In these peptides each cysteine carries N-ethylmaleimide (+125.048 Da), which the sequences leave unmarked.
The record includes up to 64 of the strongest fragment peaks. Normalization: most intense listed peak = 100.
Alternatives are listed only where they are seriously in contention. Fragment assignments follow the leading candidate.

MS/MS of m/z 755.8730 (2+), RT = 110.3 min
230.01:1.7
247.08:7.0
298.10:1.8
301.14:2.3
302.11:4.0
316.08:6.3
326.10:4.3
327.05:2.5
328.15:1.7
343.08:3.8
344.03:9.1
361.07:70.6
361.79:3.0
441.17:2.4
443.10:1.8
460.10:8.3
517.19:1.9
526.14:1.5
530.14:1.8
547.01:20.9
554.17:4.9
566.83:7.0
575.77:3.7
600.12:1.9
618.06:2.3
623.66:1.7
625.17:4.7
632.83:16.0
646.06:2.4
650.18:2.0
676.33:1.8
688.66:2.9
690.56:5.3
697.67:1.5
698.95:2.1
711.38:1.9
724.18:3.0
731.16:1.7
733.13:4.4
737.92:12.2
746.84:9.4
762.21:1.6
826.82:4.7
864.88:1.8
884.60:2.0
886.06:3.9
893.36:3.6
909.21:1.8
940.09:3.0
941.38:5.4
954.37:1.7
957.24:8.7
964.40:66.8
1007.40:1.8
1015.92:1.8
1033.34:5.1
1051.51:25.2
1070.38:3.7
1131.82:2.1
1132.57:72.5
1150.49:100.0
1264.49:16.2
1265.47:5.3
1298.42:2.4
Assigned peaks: 247.08 is y1 | 343.08 is y2-H2O | 344.03 is y2-NH3 | 361.07 is y2 | 441.17 is b4 | 460.10 is y3 | 547.01 is y4 | 554.17 is b5 | 618.06 is y5 | 625.17 is b6 | 632.83 is b12^2+ | 746.84 is precursor-H2O^2+ | 886.06 is y7 | 893.36 is b8 | 940.09 is y8-NH3 | 957.24 is y8 | 964.40 is b9 | 1033.34 is b10-H2O | 1051.51 is b10 | 1070.38 is y9 | 1132.57 is b11-H2O | 1150.49 is b11 | 1264.49 is b12 | 1265.47 is b12 13C | 1298.42 is y11
Peptide call: VLDLIAHMASVNC (high)
Elemental formula: C65H107N17O20S2; Calculated monoisotopic mass: 1509.7320 Da; Matched intensity: 81%; Bond coverage: 9 of 12; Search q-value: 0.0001; Residues the ladder does not order: V1-L2, D3-L4, H7-M8

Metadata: Proteolysis: trypsin. Instrument: Orbitrap Fusion Lumos; fragmentation: CID. Low-resolution MS/MS; allow 0.5 m/z on fragment masses.